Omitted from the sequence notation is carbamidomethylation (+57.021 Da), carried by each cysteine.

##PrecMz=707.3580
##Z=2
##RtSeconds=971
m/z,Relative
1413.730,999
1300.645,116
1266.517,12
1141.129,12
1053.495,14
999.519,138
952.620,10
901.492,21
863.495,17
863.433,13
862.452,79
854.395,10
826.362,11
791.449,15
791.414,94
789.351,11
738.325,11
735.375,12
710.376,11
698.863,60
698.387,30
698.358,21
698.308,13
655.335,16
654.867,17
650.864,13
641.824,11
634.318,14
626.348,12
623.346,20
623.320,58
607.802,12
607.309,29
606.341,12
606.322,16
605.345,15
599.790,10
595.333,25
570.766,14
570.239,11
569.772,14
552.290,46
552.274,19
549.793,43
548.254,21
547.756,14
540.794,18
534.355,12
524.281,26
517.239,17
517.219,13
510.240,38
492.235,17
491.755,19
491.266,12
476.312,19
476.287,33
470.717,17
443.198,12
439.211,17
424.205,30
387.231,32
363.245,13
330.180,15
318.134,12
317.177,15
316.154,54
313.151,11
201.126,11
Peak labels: 1413.730 is p+; 999.519 is y8+; 1300.645 is y11+; 791.414 is y6+; 862.452 is y7+; 698.863 is p-NH3++; 623.320 is b6+; 316.154 is b3+; 552.290 is b5+; 549.793 is y9++; 476.287 is y4+; 607.309 is y10++; 698.358 is p-H2O++; 540.794 is y9-H2O++; 330.180 is internal NSK; 634.318 is b11++; 201.126 is b2+; 641.824 is y11-H2O++
Best hit: ISDVHAWENSKK
Confidence: almost certain
Modifications: none
Formula: C62H96N18O20
Calculated mass: 1412.7048 Da
Bond coverage: 8 of 11
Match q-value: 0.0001
From protein: Remorin (DBP, O80837)
Organism: Arabidopsis thaliana

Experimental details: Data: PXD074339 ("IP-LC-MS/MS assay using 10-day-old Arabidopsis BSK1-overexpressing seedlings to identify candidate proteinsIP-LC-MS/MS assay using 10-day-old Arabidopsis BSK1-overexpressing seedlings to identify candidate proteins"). The analysed material came from Arabidopsis thaliana. Digest: trypsin. Mass spectrometer: timsTOF Pro. Fragmentation method: CID.